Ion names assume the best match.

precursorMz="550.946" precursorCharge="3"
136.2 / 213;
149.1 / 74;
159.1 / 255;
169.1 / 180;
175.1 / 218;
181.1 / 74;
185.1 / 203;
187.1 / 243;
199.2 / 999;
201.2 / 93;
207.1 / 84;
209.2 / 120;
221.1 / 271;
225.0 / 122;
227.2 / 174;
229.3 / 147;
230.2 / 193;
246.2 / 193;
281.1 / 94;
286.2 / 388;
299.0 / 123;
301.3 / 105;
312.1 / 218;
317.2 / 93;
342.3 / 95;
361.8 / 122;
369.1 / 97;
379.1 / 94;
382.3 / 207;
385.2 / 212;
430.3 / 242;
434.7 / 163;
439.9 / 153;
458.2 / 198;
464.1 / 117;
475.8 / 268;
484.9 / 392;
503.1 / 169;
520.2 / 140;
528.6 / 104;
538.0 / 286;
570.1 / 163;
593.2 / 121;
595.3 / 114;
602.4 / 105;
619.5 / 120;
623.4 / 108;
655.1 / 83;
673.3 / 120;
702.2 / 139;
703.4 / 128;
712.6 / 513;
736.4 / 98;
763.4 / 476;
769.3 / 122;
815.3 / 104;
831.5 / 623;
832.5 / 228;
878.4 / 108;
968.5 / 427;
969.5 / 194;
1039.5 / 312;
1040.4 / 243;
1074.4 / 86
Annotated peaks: 175.1 y1, 246.2 y2, 181.1 y3(2+), 458.2 y4, 595.3 y5, 763.4 y7, 382.3 y7(2+), 878.4 y8, 439.9 y8(2+), 1074.4 y10, 538.0 y10(2+), 159.1 b2, 230.2 b3, 136.2 imm Y
Proposed sequence: TGAAYLPVDPAHPDAR
Match confidence: confident, 99%
Elemental formula: C73H111N21O23 | Calculated monoisotopic mass: 1649.8162 Da | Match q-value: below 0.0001 | Protein: Linear gramicidin synthetase subunit D (mps2, Q3L891) | Position in protein: 114-129 | Taxon: Mycolicibacterium smegmatis | Order not fixed by the main ion series: T1-G2, A4-L6, P7-V8, P10-A11

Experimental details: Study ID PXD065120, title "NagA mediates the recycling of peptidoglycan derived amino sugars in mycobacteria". The sample analysed here came from Mycolicibacterium smegmatis. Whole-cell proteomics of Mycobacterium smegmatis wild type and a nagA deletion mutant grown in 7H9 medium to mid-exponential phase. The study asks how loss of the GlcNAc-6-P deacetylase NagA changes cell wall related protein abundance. Recorded for this sample: material: whole cells; medium: Middlebrook 7H9; time: mid-exponential phase (OD600 0.8); genotype: nagA deletion mutant. Protein digestion was performed with trypsin. What were the spectra measured on? Orbitrap Fusion. Expect fragment mass errors of up to 0.5 m/z.